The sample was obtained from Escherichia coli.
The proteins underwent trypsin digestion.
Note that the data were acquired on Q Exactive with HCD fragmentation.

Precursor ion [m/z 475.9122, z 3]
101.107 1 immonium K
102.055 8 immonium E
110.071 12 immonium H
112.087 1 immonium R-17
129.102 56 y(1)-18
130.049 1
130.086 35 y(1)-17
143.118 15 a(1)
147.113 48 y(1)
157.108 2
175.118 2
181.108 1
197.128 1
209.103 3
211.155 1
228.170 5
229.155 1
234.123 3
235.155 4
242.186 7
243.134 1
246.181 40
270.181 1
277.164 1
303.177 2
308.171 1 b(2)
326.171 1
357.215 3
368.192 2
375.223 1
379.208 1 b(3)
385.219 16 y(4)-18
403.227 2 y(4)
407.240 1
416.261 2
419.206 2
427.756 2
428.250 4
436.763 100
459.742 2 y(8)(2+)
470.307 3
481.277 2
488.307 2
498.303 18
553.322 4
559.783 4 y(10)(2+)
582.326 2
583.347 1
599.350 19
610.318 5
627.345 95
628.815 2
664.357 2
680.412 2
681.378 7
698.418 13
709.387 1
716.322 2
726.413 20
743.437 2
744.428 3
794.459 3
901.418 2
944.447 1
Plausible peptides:
1. (+57.02)-LHAEFRPDQGAK: 0.35
Neutral mass: 1424.715 Da